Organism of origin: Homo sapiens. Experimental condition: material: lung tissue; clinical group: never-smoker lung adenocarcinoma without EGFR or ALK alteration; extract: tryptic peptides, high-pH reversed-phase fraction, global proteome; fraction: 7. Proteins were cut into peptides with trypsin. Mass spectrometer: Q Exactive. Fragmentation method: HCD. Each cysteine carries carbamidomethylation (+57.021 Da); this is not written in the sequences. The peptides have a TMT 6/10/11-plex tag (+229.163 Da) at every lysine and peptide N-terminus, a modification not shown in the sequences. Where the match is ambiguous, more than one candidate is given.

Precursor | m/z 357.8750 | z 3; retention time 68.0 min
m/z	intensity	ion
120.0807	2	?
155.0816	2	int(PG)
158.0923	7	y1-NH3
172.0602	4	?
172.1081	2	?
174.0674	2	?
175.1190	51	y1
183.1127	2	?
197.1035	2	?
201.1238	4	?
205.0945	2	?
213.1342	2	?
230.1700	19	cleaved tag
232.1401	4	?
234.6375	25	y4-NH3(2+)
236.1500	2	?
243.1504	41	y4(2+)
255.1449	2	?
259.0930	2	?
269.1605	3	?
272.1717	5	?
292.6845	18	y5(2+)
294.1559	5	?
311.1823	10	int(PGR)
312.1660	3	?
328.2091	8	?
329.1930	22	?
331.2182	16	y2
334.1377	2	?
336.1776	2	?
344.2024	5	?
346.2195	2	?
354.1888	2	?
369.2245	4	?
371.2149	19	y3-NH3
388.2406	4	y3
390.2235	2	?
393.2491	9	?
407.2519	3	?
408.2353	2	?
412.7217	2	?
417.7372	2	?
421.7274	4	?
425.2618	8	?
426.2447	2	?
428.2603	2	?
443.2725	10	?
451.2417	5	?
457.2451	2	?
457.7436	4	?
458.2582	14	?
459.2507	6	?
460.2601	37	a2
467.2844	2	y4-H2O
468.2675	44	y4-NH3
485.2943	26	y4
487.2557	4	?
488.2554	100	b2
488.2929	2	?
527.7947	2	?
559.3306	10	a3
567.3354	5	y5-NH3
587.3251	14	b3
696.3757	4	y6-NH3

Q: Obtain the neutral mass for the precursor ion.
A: Evaluating 3 × (m/z − 1.00728) gives 1070.603 Da.

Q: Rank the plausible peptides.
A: EEVPGRR
Est. probability: 99%

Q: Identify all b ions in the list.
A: b2 and b3.

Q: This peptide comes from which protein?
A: V-type proton ATPase subunit B, kidney isoform (ATP6V1B1, P15313), residues 309 to 315; it is shared, with other genes numbering 1.

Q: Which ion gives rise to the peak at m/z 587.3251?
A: At m/z 587.3251 the ion is b3, which denotes the first 3 residues (EEV), charge 1+.

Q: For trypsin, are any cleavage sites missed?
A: The peptide has 1, after R6.